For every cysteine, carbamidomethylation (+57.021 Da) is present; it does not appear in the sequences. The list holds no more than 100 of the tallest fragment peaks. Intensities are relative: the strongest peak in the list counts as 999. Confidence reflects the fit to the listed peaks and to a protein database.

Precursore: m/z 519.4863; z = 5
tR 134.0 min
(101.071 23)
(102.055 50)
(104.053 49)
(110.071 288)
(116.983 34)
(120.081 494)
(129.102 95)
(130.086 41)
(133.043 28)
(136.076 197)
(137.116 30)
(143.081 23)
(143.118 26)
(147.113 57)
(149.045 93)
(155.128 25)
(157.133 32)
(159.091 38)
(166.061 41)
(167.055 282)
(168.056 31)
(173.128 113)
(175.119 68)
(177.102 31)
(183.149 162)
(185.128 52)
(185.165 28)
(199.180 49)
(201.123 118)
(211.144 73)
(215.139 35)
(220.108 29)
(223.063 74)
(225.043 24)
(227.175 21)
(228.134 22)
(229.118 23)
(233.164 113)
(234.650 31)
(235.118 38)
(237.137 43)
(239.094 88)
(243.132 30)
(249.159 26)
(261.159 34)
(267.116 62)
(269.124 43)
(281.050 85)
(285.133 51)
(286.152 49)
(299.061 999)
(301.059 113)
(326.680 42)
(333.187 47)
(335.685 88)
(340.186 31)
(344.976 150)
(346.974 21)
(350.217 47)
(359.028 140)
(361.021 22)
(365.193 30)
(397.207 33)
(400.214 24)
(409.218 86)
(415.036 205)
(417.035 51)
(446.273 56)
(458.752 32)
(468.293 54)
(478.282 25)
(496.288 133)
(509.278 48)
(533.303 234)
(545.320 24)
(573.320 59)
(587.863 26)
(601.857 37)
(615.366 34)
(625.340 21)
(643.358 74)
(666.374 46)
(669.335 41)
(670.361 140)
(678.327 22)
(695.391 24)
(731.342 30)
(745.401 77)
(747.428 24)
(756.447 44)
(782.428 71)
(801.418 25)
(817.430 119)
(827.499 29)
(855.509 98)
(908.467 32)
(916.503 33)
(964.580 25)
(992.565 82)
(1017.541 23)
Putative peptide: ERPLFLVHPIEGSTTVFHSLASR
Confidence: 99%
Mods: none
Theoretical neutral mass: 2592.3813 Da
Error: +5.3 ppm
Protein match: Fatty acid synthase (FASN, P49327)
Neutral mass: 2592.395 Da
Fragment assignments:
120.081  imm. F
110.071  imm. H
533.303  y5
670.361  y6
496.288  b4
817.430  y7
855.509  b7
335.685  y6²⁺
409.218  y7²⁺
992.565  b8
643.358  b5
175.119  y1
446.273  y4
468.293  a4
102.055  a1
286.152  b2
509.278  y9²⁺
350.217  internal LVH
333.187  y3
666.374  b11²⁺
756.447  b6
269.124  b2-NH3
326.680  y6-H2O²⁺
601.857  b10²⁺
615.366  a5
916.503  y8
397.207  internal PIEG
458.752  y8²⁺
340.186  internal PIE
365.193  b3-H2O
801.418  y15²⁺
478.282  b4-H2O
964.580  a8
400.214  y7-H2O²⁺
545.320  b9²⁺
1017.541  y9
625.340  b5-H2O

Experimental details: Organism: Homo sapiens. Conditions of this sample: material: breast tumour tissue (FFPE) spiked with super-SILAC mix. Fragment ions were generated by HCD.